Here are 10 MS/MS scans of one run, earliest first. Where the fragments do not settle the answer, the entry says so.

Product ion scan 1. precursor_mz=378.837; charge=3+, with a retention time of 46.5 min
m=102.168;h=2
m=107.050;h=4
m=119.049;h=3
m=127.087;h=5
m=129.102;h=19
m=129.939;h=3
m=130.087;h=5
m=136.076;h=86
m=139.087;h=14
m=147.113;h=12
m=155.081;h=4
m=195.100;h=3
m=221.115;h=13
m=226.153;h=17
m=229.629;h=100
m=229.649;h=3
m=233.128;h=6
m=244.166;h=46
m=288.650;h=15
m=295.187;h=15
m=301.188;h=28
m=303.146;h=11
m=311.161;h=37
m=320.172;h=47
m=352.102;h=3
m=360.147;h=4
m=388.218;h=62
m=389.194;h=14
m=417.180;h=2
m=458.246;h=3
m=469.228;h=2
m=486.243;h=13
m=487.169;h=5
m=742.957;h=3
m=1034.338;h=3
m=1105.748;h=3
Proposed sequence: YRS(+79.97)PYSGPK - 0.99
Monoisotopic mass: 1133.4907 Da | Source protein: RNA-binding protein 39 (RBM39, Q14498) | Residues: 95-103 | Species: Homo sapiens
Peak annotations: int GP-CO at 127.087, y1-H2O at 129.102, y1-NH3 at 130.087, imm Y at 136.076, y1 at 147.113, int GP at 155.081, b3-H3PO4++ at 195.100, y2-H2O at 226.153, y2 at 244.166, y3 at 301.188, b2-NH3 at 303.146, b2 at 320.172, y4 at 388.218, b3-H3PO4 at 389.194, b4-H3PO4 at 486.243, b3 at 487.169

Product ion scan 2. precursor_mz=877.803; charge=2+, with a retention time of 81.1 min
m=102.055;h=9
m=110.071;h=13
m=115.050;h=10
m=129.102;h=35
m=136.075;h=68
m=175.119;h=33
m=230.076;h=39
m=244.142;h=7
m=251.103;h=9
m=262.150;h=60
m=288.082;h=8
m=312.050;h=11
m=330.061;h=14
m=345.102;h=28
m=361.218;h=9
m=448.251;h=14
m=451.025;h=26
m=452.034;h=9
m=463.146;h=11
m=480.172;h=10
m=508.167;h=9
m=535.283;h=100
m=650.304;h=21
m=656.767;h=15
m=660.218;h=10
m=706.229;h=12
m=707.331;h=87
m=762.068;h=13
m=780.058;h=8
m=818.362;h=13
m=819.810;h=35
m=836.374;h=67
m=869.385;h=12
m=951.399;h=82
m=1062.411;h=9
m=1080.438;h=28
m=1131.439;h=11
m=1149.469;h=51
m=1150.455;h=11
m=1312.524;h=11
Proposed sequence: GGDDYS(+79.97)EDEGDSSVSR - 0.99
Monoisotopic mass: 1753.5952 Da | Source protein: HAUS augmin-like complex subunit 7 (HAUS7, Q99871) | Residues: 11-26 | Species: Homo sapiens
Peak annotations: imm E at 102.055, b2 at 115.050, imm Y at 136.075, y1 at 175.119, b3 at 230.076, y2-H2O at 244.142, y2 at 262.150, int GDD at 288.082, b4 at 345.102, y3 at 361.218, y4 at 448.251, a5 at 480.172, b5 at 508.167, y5 at 535.283, y6 at 650.304, y12-H3PO4++ at 656.767, b7-H3PO4 at 706.229, y7 at 707.331, y8-H2O at 818.362, y8 at 836.374, y9 at 951.399, y10 at 1080.438, y11-H3PO4 at 1149.469, y12-H3PO4 at 1312.524

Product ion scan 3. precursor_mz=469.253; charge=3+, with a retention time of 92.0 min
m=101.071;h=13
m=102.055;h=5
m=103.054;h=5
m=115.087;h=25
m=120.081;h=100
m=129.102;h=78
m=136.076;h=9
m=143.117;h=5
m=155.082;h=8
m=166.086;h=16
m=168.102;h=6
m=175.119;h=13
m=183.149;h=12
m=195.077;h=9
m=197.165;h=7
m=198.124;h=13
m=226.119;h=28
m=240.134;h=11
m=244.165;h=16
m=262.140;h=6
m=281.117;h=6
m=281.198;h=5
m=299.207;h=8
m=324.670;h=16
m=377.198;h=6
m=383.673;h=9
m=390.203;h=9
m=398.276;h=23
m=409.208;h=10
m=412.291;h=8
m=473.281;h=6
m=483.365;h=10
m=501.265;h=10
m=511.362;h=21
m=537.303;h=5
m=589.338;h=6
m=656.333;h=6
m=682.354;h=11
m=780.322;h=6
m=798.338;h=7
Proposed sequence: KAVVLPGGTATS(+79.97)PK - 0.70; or KAVVLPGGT(+79.97)ATSPK - 0.10; or KAVVLPGGTAT(+79.97)SPK - 0.10
The fragments leave the site open.
Source protein: Zinc finger protein 687 (ZNF687, Q8N1G0) | Residues: 422-435 | Species: Homo sapiens
Peak annotations for the leading candidate: y1-H2O at 129.102, y2 at 244.165, b3-H2O at 281.198, b3 at 299.207, b4 at 398.276, a5 at 483.365, b5 at 511.362, y8-H2O at 780.322, y8 at 798.338

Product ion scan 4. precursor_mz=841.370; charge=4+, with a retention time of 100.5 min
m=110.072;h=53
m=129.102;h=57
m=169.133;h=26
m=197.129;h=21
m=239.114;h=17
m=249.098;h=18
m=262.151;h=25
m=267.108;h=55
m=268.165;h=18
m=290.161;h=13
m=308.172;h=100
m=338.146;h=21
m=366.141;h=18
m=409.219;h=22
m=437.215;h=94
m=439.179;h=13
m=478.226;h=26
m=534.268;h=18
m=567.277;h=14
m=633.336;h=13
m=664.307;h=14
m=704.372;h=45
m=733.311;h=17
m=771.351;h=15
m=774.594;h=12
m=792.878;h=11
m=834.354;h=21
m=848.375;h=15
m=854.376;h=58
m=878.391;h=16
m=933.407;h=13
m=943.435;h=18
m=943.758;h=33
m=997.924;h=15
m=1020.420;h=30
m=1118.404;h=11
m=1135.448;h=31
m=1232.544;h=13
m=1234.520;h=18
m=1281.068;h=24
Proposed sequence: VAHEPVAPPEDKESESEAKVDGETAS(+79.97)DSESR - 0.90
Monoisotopic mass: 3361.4471 Da | Source protein: Phosphatidate cytidylyltransferase 2 (CDS2, O95674) | Residues: 8-38 | Species: Homo sapiens
Peak annotations: imm H at 110.072, int PV-CO at 169.133, int PV at 197.129, int HE-CO at 239.114, int HE-H2O at 249.098, y2 at 262.151, int HE at 267.108, int PVA at 268.165, b3-H2O at 290.161, b3 at 308.172, int AHE at 338.146, a4 at 409.219, b4 at 437.215, y4 at 478.226, b5 at 534.268, int PPEDK at 567.277, b6 at 633.336, b7 at 704.372, y7-H3PO4 at 733.311, y8-H3PO4 at 834.354, y18-H3PO4++ at 933.407, b18-NH3++ at 943.435, y19-H3PO4++ at 997.924, y10-H3PO4 at 1020.420, y10 at 1118.404, y11-H3PO4 at 1135.448, y23-H3PO4++ at 1232.544, y12-H3PO4 at 1234.520, y24-H3PO4++ at 1281.068

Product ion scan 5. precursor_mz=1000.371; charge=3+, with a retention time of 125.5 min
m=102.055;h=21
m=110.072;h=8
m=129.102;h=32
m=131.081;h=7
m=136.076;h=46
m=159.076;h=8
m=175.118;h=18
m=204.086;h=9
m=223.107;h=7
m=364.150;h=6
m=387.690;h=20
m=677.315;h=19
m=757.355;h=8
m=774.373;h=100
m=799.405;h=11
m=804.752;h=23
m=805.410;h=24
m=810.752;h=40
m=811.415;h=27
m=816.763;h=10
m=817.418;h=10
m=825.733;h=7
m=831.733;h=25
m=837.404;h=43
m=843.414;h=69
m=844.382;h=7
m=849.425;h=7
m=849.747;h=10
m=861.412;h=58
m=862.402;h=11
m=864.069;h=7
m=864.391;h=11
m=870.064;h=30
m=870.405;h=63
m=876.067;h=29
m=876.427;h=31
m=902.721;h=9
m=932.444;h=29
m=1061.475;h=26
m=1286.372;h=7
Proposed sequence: HDY(+79.97)DDSSEEQSAEDSYEASPGSETQR - 0.30; or HDYDDS(+79.97)SEEQSAEDSYEASPGSETQR - 0.25; or HDYDDSS(+79.97)EEQSAEDSYEASPGSETQR - 0.20; or HDYDDSSEEQSAEDSY(+79.97)EASPGSETQR - 0.05
The fragments leave the site open.
Source protein: RNA-binding protein 10 (RBM10, P98175) | Residues: 55-80 | Species: Homo sapiens
Peak annotations for the leading candidate: imm E at 102.055, imm H at 110.072, imm Y at 136.076, y1 at 175.118, int YEA at 364.150, y7++ at 387.690, y6 at 677.315, y7-NH3 at 757.355, y7 at 774.373, y8-NH3 at 844.382, y8 at 861.412, y9 at 932.444, y10 at 1061.475, b10 at 1286.372

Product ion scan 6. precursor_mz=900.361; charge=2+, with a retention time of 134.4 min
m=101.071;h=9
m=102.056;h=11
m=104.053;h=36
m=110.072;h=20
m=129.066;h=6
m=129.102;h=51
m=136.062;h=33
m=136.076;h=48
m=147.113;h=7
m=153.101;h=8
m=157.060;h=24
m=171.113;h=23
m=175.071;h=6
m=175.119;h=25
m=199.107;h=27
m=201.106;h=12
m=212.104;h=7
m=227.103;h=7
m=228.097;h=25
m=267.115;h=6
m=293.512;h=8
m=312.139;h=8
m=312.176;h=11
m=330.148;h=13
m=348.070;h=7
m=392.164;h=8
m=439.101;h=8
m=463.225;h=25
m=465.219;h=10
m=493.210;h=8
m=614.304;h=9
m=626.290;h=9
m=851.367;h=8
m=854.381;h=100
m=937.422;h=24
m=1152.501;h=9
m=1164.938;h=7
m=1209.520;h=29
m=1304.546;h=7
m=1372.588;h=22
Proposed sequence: TPMYGSQT(+79.97)PMYGSGSR - 0.95
Monoisotopic mass: 1798.7056 Da | Source protein: Transcription elongation factor SPT5 (SUPT5H, O00267) | Residues: 768-783 | Species: Homo sapiens
Peak annotations: imm Q at 101.071, imm M at 104.053, imm Y at 136.076, a2 at 171.113, y1 at 175.119, b2 at 199.107, b3-H2O at 312.139, b3 at 330.148, int PMY at 392.164, y5 at 463.225, a4 at 465.219, b4 at 493.210, y6 at 626.290, precursor-H3PO4++ at 851.367, y8 at 854.381, y9-H3PO4 at 937.422, y11-H3PO4 at 1152.501, y12-H3PO4 at 1209.520, y13-H3PO4 at 1372.588

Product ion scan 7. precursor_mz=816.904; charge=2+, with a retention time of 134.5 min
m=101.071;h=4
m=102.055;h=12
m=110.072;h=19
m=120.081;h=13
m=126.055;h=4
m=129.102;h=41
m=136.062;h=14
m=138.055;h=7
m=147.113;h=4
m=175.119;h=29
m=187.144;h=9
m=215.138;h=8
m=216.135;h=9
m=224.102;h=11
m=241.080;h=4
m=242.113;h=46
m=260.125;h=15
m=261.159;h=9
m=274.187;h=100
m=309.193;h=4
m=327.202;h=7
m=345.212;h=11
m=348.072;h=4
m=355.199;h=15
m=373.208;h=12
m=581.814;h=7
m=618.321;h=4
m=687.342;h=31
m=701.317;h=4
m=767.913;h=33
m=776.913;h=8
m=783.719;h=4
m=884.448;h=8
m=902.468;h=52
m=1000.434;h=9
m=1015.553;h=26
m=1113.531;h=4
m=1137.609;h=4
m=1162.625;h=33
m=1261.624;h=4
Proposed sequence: ASTIFLSKS(+79.97)QTDVR - 0.70; or ASTIFLS(+79.97)KSQTDVR - 0.25
The fragments leave the site open.
Peak annotations for the leading candidate: imm Q at 101.071, imm F at 120.081, y1 at 175.119, int TI-CO at 187.144, int TI at 215.138, int SK at 216.135, b3-H2O at 242.113, b3 at 260.125, int IF at 261.159, y2 at 274.187, a4 at 345.212, b4-H2O at 355.199, b4 at 373.208, y10-H3PO4++ at 581.814, y5 at 618.321, y11++ at 687.342, precursor-H3PO4++ at 767.913, y8-H3PO4 at 902.468, y9-H3PO4 at 1015.553, y9 at 1113.531, y10-H3PO4 at 1162.625

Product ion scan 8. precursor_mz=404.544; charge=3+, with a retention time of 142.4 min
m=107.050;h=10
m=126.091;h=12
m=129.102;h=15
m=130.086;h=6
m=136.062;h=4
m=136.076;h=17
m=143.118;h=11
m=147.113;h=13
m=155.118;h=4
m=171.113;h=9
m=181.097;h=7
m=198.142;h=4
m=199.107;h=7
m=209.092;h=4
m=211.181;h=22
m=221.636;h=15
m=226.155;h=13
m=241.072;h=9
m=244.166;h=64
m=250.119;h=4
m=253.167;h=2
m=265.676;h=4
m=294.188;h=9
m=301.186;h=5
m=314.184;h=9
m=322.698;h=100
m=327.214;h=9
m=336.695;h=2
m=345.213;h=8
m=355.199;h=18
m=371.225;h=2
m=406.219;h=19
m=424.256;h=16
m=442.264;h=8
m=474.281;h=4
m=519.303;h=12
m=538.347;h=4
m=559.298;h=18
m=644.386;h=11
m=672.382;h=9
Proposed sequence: GLRYS(+79.97)LPTPK - 0.99
Monoisotopic mass: 1210.6111 Da | Source protein: RNA-binding protein NOB1 (NOB1, Q9ULX3) | Residues: 321-330 | Species: Homo sapiens
Peak annotations: y1-H2O at 129.102, y1-NH3 at 130.086, imm Y at 136.076, a2 at 143.118, y1 at 147.113, b2 at 171.113, y4++ at 221.636, y2-H2O at 226.155, y2 at 244.166, b3 at 327.214, b6-H3PO4++ at 336.695, y3 at 345.213, y4-H2O at 424.256, y4 at 442.264, b5-H3PO4 at 559.298, b6-H3PO4 at 672.382

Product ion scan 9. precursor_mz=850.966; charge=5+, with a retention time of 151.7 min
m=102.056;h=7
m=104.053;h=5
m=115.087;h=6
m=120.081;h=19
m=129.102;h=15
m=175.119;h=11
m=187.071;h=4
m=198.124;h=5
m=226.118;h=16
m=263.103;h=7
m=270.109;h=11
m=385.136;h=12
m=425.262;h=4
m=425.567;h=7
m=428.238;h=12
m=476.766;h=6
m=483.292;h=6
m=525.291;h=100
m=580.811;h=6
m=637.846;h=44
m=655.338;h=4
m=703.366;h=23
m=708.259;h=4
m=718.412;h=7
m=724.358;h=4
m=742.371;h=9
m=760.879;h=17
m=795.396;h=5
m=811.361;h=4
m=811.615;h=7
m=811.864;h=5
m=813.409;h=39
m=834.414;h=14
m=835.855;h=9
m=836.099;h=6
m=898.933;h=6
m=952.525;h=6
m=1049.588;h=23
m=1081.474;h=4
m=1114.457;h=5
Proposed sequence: GSGEKPVSAPGDDTES(+79.97)LHS(+79.97)QGEEEFDMPQPPHGHVLHR - 0.45; or GSGEKPVSAPGDDT(+79.97)ESLHS(+79.97)QGEEEFDMPQPPHGHVLHR - 0.25; or GSGEKPVSAPGDDT(+79.97)ES(+79.97)LHSQGEEEFDMPQPPHGHVLHR - 0.20
The fragments leave the site open.
Source protein: TP53-binding protein 1 (TP53BP1, Q12888) | Residues: 1201-1238 | Species: Homo sapiens
Peak annotations for the leading candidate: imm E at 102.056, imm M at 104.053, imm F at 120.081, y1 at 175.119, int GE at 187.071, int PQ-CO at 198.124, int PQ at 226.118, int FD at 263.103, int PGD at 270.109, int PGDD at 385.136, y3 at 425.262, y11+++ at 425.567, y7++ at 428.238, y8++ at 476.766, y9++ at 525.291, y10-NH3++ at 580.811, y11++ at 637.846, b7 at 655.338, y12++ at 703.366, y6 at 718.412, b8-H2O at 724.358, b8 at 742.371, y13++ at 760.879, b9-H2O at 795.396, b9 at 813.409, y14++ at 834.414, y15++ at 898.933, y8 at 952.525, y28+++ at 1114.457

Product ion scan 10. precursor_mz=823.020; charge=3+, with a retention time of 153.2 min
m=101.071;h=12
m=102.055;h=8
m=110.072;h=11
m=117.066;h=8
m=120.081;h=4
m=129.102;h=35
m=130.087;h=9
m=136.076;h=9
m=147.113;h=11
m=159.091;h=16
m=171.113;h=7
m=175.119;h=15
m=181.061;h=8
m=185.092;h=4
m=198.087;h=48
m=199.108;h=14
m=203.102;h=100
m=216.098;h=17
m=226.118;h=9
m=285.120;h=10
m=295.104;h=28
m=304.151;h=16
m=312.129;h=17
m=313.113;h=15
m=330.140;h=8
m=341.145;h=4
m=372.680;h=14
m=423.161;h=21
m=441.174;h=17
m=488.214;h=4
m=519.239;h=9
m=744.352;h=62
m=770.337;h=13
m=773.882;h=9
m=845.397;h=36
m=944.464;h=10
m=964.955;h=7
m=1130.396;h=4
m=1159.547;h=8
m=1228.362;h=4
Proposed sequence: (-17.03)-QGGSQPSSFS(+79.97)PGQSQVTPQDQEK - 0.70; or (-17.03)-QGGSQPSS(+79.97)FSPGQSQVTPQDQEK - 0.10; or (-17.03)-QGGSQPS(+79.97)SFSPGQSQVTPQDQEK - 0.05; or (-17.03)-QGGSQPSSFSPGQS(+79.97)QVTPQDQEK - 0.05
The fragments leave the site open.
Source protein: Cleavage stimulation factor subunit 2 tau variant (CSTF2T, Q9H0L4) | Residues: 554-576 | Species: Homo sapiens
Peak annotations for the leading candidate: imm Q at 101.071, imm E at 102.055, imm F at 120.081, y1-H2O at 129.102, y1-NH3 at 130.087, y1 at 147.113, int TP-CO at 171.113, int PS at 185.092, a3 at 198.087, int TP at 199.108, int SQ at 216.098, int QP at 226.118, a4 at 285.120, b4-H2O at 295.104, b4 at 313.113, int GGSQ at 330.140, int PQD at 341.145, y6++ at 372.680, b5-H2O at 423.161, b5 at 441.174, y4 at 519.239, y6 at 744.352, y7 at 845.397, y8 at 944.464, y18-H3PO4++ at 964.955, y10 at 1159.547

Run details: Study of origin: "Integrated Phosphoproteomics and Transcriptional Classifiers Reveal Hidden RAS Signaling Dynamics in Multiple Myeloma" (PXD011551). The sample derives from Homo sapiens. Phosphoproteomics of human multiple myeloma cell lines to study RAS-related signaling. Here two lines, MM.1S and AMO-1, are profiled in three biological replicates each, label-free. The protease used was trypsin. Mass spectrometer Q Exactive Plus, fragmentation HCD.